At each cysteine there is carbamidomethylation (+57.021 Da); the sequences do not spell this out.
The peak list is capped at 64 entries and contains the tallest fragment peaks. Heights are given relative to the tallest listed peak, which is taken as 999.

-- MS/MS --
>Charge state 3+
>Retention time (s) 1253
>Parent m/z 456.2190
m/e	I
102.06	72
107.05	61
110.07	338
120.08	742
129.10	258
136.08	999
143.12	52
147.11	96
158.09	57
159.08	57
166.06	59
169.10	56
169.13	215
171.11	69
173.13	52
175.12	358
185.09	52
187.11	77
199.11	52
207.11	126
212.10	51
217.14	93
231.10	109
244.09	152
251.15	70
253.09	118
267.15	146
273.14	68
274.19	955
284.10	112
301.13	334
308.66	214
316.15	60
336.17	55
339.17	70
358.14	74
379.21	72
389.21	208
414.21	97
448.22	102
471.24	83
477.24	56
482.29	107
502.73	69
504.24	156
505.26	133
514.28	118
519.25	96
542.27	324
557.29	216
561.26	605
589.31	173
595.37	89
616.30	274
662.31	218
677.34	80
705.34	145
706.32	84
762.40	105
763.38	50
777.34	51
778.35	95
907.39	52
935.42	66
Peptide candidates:
#1 YHLGAYTGDDVR: near certain
PTMs: none | Calculated monoisotopic mass: 1365.6313 Da | Matched intensity: 53%
Peak assignments:
mz,ion
110.07,imm. H
136.08,imm. Y
143.12,int. LG-CO
158.09,y1-NH3
159.08,int. TG
171.11,int. LG
175.12,y1
251.15,int. HL
273.14,a2
274.19,y2
301.13,b2
379.21,int. HLGA
389.21,y3
414.21,b3
471.24,b4
504.24,y4
514.28,a5
542.27,b5
561.26,y5
662.31,y6
677.34,a6
705.34,b6
935.42,y9-H2O

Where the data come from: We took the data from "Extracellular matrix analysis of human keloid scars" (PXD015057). Taxon: Homo sapiens. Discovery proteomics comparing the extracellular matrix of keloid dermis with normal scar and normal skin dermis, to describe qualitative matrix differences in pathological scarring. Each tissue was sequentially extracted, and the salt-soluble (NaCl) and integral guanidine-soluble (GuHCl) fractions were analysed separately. The digest was prepared with trypsin. The peptides were measured on Q Exactive.